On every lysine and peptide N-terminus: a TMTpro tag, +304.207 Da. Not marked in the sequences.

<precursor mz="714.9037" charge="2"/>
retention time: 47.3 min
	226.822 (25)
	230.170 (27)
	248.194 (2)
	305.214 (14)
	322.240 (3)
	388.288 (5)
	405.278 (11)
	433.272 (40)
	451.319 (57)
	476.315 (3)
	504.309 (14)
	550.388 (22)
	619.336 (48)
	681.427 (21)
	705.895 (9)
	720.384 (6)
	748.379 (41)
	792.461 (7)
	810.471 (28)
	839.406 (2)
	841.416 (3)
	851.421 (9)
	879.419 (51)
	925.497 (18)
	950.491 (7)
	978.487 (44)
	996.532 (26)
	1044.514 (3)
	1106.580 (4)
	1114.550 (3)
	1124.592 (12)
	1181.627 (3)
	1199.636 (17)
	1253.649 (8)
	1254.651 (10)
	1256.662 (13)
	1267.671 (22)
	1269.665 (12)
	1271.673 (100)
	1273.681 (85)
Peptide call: QADEMVK (99%)
Molecular formula: C49[13C]14H107N11[15N]4O19S | Calculated mass: 1427.7939 Da | Precursor error: -0.8 ppm | Bond coverage: 6 of 6 | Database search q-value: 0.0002 | Observed mass: 1427.793 Da | Order not shown by the fragments: none
Matched peaks: intact tag at 305.214; a1 at 405.278; b1 at 433.272; y1 at 451.319; a2 at 476.315; b2 at 504.309; y2 at 550.388; b3 at 619.336; y3 at 681.427; parent-H2O++ at 705.895; a4 at 720.384; b4 at 748.379; y4-H2O at 792.461; y4 at 810.471; a5 at 851.421; b5 at 879.419; y5 at 925.497; a6 at 950.491; b6 at 978.487; y6 at 996.532

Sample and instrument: Protease used: trypsin. The data come from Orbitrap Fusion Lumos.